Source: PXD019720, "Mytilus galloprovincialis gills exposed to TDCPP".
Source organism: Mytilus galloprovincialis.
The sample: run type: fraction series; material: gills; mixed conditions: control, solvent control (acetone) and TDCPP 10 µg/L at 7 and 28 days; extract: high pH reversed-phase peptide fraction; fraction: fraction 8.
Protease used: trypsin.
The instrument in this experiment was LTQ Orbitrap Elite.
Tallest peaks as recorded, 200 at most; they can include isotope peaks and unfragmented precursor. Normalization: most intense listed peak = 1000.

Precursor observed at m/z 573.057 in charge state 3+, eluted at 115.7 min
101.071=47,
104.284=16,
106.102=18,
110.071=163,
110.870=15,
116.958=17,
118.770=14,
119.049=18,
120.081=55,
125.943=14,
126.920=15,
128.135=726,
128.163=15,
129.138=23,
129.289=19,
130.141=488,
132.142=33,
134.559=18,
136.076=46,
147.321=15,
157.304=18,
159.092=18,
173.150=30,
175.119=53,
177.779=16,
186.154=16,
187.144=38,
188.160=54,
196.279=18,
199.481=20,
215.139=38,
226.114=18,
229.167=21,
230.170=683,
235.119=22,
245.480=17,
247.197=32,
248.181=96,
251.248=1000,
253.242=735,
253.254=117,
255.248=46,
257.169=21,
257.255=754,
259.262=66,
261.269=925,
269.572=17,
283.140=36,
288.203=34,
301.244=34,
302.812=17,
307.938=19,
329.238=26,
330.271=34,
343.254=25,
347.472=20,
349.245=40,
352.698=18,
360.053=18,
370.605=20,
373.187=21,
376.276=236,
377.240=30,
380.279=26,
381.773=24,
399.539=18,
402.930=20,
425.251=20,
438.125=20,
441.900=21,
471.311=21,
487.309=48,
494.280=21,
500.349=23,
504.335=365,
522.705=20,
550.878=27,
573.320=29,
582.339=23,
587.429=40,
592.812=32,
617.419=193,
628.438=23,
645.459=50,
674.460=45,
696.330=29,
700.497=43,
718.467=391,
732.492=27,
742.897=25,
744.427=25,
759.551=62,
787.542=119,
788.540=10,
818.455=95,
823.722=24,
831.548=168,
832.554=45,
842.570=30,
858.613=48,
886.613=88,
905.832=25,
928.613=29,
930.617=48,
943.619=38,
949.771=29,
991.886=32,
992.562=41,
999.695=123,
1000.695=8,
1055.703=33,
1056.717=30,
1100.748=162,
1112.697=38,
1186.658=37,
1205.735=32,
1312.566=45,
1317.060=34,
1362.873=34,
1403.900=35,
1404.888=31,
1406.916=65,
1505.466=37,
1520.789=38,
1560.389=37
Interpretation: [TMT6plex]-K[TMT6plex]SLVLTIQK[TMT6plex]
Probability: 99%
Modified residues: a TMT 6/10/11-plex tag on the N-terminus, a TMT 6/10/11-plex tag on K1 and a TMT 6/10/11-plex tag on K9 | Share of listed intensity explained: 39% | Bond coverage: 8 of 8 | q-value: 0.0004 | Source protein: Nuclear migration protein nudC (MGAL_10B074680, A0A8B6GXZ3) | Residues: 241-249 | Stretches of unproven order: none
Peaks accounted for: 376.276 -> y1 +K[TMT6plex] | 504.335 -> y2 +Q | 617.419 -> y3 +I | 718.467 -> y4 +T | 831.548 -> y5 +L | 930.617 -> y6 +V | 587.429 -> b1 +[TMT6plex]-K[TMT6plex] | 674.460 -> b2 +S | 787.542 -> b3 +L | 886.613 -> b4 +V | 999.695 -> b5 +L | 500.349 -> b5 2+ | 1100.748 -> b6 +T | 550.878 -> b6 2+ | 487.309 -> y2-NH3 | 759.551 -> a3 | 858.613 -> a4 | 101.071 -> immonium Q | 230.170 -> whole tag | 128.135 -> reporter | 129.138 -> reporter | 130.141 -> reporter | 788.540 -> b3 M+1 | 832.554 -> y5 M+1 | 1000.695 -> b5 M+1